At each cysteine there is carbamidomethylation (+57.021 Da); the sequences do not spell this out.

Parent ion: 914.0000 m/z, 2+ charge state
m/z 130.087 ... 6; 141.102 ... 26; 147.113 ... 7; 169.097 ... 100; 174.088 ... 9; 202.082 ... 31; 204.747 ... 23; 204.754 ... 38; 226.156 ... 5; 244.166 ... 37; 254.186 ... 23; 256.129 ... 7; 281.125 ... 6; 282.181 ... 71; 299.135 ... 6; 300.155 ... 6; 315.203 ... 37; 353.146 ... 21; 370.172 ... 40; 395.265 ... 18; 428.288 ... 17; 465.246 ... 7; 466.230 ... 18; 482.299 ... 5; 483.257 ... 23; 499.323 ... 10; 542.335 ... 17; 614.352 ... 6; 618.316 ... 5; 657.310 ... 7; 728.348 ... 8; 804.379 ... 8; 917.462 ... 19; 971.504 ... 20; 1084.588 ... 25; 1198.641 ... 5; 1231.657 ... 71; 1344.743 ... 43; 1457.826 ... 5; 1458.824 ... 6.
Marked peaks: 169.097: internal PA | 282.181: internal PAI | 1231.657: y11+ | 1344.743: y12+ | 370.172: b4+ | 244.166: y2+ | 315.203: y3+ | 202.082: b2+ | 141.102: internal PA-CO | 1084.588: y10+ | 483.257: b5+ | 353.146: b4-NH3+ | 466.230: b5-NH3+ | 395.265: internal PAII | 542.335: internal PAIIF | 428.288: y4+ | 499.323: y5+ | 174.088: a2+ | 256.129: internal SPA | 147.113: y1+ | 465.246: b5-H2O+ | 614.352: y6+ | 300.155: internal IDA | 299.135: b3+ | 281.125: b3-H2O+ | 1458.824: y13+ M+1 | 130.087: y1-NH3+ | 482.299: y5-NH3+ | 1457.826: y13+ | 226.156: y2-H2O+
Hits:
1. NSPAIIFIDEIDAIAPK: firm, 99%
Modified residues: none
Elemental formula: C84H135N19O26
Monoisotopic mass: 1825.9826 Da
Precursor mass error: +1.6 ppm

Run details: Proteins were proteolysed with trypsin. Source instrument: Q Exactive.